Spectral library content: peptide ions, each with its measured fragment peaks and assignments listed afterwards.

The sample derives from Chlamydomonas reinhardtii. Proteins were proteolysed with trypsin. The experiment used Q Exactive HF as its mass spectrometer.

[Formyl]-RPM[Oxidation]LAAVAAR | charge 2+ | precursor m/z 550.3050
175.119 [4] y(1);
178.053 [1];
185.104 [3] b(1);
210.025 [3];
265.129 [1] b(2)-NH3;
300.167 [1] y(3)-NH3;
305.161 [2];
348.166 [1];
412.164 [1] b(3)-NH3;
426.259 [1];
476.764 [2];
483.268 [6];
487.301 [4] y(5);
488.783 [2];
495.797 [5];
497.282 [1];
504.305 [1];
514.277 [1];
518.307 [100] p-CH4SO++;
531.302 [7];
532.287 [4];
541.296 [2] p-H2O++;
542.795 [4];
558.336 [8] y(6);
620.352 [3] b(6)-CH4SO;
671.421 [7] y(7);
684.350 [4] b(6);
691.423 [1];
719.420 [4] b(7)-CH4SO;
754.454 [7] y(8)-CH4SO;
783.422 [3] b(7);
790.457 [6] b(8)-CH4SO;
823.475 [4];
833.500 [7];
851.512 [23] y(9)-CH4SO;
861.493 [5] b(9)-CH4SO;
879.502 [3]
Certainty: fairly confident, 85%

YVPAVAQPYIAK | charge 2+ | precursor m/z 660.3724
110.071 [2];
120.081 [2];
123.081 [2];
129.103 [8] y(1)-H2O;
130.087 [3] y(1)-NH3;
136.076 [12] immonium Y;
141.102 [7] PA-CO internal;
143.118 [2] AV-CO internal;
147.113 [4] y(1);
169.098 [21] PA internal;
171.113 [2] AV internal;
175.119 [7];
178.053 [11];
185.165 [6];
195.151 [4];
201.125 [4] y(2)-NH3;
210.026 [64];
212.021 [4];
213.160 [6];
218.151 [8] y(2);
229.136 [10];
233.129 [2] PY-CO internal;
235.145 [21] a(2);
258.145 [4];
261.124 [8] PY internal;
263.139 [2] b(2);
268.166 [14] VPA internal;
295.066 [8];
299.171 [2] VAQ internal;
321.128 [2];
331.233 [6] y(3);
339.204 [9] PAVA internal;
341.194 [28];
356.229 [2];
374.206 [11] PYI internal;
385.217 [2];
391.236 [2];
398.141 [2];
408.195 [2];
445.247 [5] PYIA internal;
448.190 [2];
454.198 [2];
460.218 [3] AQPY internal;
467.259 [17] PAVAQ internal;
473.256 [4];
502.019 [2];
529.307 [10] y(10)++;
545.305 [3];
562.265 [3];
573.304 [6];
591.352 [100] y(5);
605.828 [11];
615.323 [7];
623.848 [4];
629.303 [5];
673.389 [7];
702.388 [36] y(6)-NH3;
727.366 [7];
790.449 [76] y(7);
889.514 [81] y(8);
897.402 [34];
960.549 [72] y(9);
1016.476 [55];
1057.593 [47] y(10)
Certainty: confident, 99%

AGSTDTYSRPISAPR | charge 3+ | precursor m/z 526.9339
110.072 [2];
125.071 [1];
136.076 [4] immonium Y;
153.066 [1];
160.043 [1];
171.077 [3];
171.113 [1];
175.119 [6] y(1);
178.053 [6];
192.015 [2];
193.000 [2];
198.088 [2] b(3)-H2O;
210.025 [16];
212.021 [1];
216.099 [3] b(3);
223.156 [2];
243.134 [2];
251.150 [4];
255.146 [5] y(2)-NH3;
272.172 [2] y(2);
362.182 [9];
380.191 [4];
390.172 [1];
409.202 [1];
430.242 [4] y(4);
442.259 [14] y(8)++;
445.231 [1];
467.195 [1];
469.734 [1];
472.238 [6];
491.260 [2];
495.262 [1];
499.260 [3];
508.235 [3];
519.239 [2];
523.790 [29] y(9)++;
550.321 [2];
552.305 [7];
565.308 [4] y(10)-H2O++;
574.315 [100] y(10)++;
582.260 [2];
609.314 [2];
622.824 [13] y(11)-H2O++;
631.828 [95] y(11)++;
640.379 [37] y(6);
649.371 [12];
660.344 [3];
673.351 [4] y(12)-H2O++;
678.341 [2];
682.352 [48] y(12)++;
707.852 [5];
725.871 [12] y(13)++;
726.369 [21] y(13)++ M+1;
736.871 [5];
745.377 [13] y(14)-H2O++;
754.379 [54] y(14)++;
790.385 [3];
807.370 [3];
866.481 [17] y(8)-NH3
Certainty: confident, 99%